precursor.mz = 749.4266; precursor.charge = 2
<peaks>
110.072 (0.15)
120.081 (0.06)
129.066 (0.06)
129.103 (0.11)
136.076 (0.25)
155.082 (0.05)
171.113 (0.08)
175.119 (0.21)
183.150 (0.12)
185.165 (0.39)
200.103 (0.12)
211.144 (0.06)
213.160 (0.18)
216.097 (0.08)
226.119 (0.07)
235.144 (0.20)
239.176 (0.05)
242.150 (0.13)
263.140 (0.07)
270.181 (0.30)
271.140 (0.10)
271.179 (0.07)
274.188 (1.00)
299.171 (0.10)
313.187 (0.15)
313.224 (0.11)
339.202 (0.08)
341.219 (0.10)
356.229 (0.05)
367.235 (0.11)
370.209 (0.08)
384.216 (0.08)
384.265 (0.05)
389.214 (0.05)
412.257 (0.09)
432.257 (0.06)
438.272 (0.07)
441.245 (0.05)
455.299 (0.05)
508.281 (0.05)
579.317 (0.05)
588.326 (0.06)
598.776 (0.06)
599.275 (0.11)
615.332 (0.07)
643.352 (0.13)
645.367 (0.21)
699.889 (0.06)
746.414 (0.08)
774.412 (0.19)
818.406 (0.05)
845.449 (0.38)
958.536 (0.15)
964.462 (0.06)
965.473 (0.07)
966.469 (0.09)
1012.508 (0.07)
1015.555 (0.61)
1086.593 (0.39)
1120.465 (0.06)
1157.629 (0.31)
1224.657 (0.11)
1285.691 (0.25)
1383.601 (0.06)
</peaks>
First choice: VLGAAAGLAEGAKDVR (99%)
Chemical formula: C64H112N20O21
Mass error: +5.0 ppm
Measured neutral mass: 1496.839 Da
Order not shown by the fragments: G11-K13
Annotated peaks:
* 175.119 = y1
* 274.188 = y2
* 389.214 = y3
* 645.367 = y6
* 774.412 = y7
* 845.449 = y8
* 958.536 = y9
* 1015.555 = y10
* 508.281 = y10^2
* 1086.593 = y11
* 1157.629 = y12
* 579.317 = y12^2
* 1285.691 = y14
* 643.352 = y14^2
* 699.889 = y15^2
* 213.160 = b2
* 270.181 = b3
* 341.219 = b4
* 412.257 = b5
* 1224.657 = b14
* 185.165 = a2
* 313.224 = a4
* 129.066 = int GA
* 171.113 = int LG
* 200.103 = int GAA
* 242.150 = int LGA
* 271.140 = int GAAA
* 313.187 = int LGAA

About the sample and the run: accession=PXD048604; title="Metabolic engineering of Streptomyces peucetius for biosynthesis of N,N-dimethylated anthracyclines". The sample material stems from Streptomyces peucetius subsp. caesius. Proteins were cut into peptides with trypsin. Instrument: Q Exactive HF (fragmentation by HCD).